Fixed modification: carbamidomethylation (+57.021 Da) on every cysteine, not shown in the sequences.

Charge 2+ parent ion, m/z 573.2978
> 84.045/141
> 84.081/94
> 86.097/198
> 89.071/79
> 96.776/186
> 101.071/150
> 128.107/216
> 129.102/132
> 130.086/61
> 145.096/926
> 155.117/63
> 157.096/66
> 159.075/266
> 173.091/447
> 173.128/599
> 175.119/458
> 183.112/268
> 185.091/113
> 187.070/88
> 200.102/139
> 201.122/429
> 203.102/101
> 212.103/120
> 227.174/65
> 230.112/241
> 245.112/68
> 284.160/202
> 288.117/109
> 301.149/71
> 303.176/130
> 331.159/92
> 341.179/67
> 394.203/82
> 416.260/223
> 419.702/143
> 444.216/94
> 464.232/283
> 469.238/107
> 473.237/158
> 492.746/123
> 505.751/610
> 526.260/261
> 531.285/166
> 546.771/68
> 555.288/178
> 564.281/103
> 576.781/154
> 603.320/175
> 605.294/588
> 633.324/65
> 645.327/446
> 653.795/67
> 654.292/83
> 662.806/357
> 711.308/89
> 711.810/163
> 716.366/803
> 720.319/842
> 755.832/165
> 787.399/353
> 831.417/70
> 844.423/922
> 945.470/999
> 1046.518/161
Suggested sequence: VTTGAANDLQR 99%
Chemical formula: C46H80N16O18; Calculated mass: 1144.5836 Da; Error: -2.3 ppm; Explained intensity: 54%; Backbone bonds with an ion: 10 of 10; Neutral mass: 1144.581 Da
Assignments:
m/z 175.12: y1+ +R
m/z 303.18: y2+ +Q
m/z 416.26: y3+ +L
m/z 531.29: y4+ +D
m/z 645.33: y5+ +N
m/z 716.37: y6+ +A
m/z 787.40: y7+ +A
m/z 394.20: y7++
m/z 844.42: y8+ +G
m/z 945.47: y9+ +T
m/z 473.24: y9++
m/z 1046.52: y10+ +T
m/z 201.12: b2+ +VT
m/z 464.23: y9-H2O++
m/z 183.11: b2-H2O+
m/z 284.16: b3-H2O+
m/z 341.18: b4-H2O+
m/z 173.13: a2+
m/z 159.08: internal TG
m/z 185.09: internal TT-H2O
m/z 200.10: internal GAA
m/z 203.10: internal TT
m/z 212.10: internal TGA-H2O
m/z 230.11: internal TGA
m/z 301.15: internal TGAA
m/z 331.16: internal TTGA
m/z 84.05: immonium Q-NH3
m/z 86.10: immonium L/I
m/z 101.07: immonium Q

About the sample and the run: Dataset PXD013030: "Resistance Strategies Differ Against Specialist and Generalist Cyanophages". Sample details: organism: Synechococcus; treatment: cyanophage infection. enzyme=trypsin. Run on Q Exactive, fragmented with HCD.